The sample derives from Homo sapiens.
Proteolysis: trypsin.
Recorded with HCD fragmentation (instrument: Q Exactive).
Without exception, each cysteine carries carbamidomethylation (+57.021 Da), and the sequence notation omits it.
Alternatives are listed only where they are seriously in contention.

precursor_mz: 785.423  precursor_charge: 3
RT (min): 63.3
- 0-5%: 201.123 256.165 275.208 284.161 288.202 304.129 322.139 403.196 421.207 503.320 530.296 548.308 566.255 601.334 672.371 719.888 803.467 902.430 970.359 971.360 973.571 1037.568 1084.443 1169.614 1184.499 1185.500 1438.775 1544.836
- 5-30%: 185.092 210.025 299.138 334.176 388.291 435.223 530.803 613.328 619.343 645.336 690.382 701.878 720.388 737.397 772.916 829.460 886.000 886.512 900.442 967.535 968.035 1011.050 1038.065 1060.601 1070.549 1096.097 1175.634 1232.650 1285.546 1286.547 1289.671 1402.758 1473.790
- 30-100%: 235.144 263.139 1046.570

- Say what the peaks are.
  int(SP) 185.092, a2 235.144, int(LAA) 256.165, b2 263.139, y2 275.208, int(ASY-H2O) 304.129, int(ASY) 322.139, b3 334.176, y3 388.291, b4-H2O 403.196, b4 421.207, int(ASYL) 435.223, y4 503.320, y10²⁺ 530.803, b5-H2O 566.255, y13²⁺ 645.336, y14²⁺ 701.878, y15²⁺ 737.397, y16²⁺ 772.916, y17²⁺ 829.460, y18²⁺ 886.000, y19²⁺ 967.535, y19²⁺ M+1 968.035, y9 973.571, y20²⁺ 1011.050, y21-H2O²⁺ 1037.568, y21-NH3²⁺ 1038.065, y21²⁺ 1046.570, y10 1060.601, y22²⁺ 1096.097, y11 1175.634, y12 1232.650, y13 1289.671, y14 1402.758, y15 1473.790, y16 1544.836

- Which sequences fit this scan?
  YVASYLLAALGGN(deam)SSPSAKDIKK 0.99

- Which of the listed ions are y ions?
  y2, y3, y4, y9, y10, y11, y12, y13, y14, y15, y16, y17, y18, y19, y20, y21 and y22.

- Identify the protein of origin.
  Large ribosomal subunit protein P2 (RPLP2, P05387), residues 3 to 25.

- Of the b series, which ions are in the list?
  b2, b3 and b4.

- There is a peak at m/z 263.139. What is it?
  The peak at m/z 263.139 is the ion b2, which here means the first 2 residues (YV), charge 1+.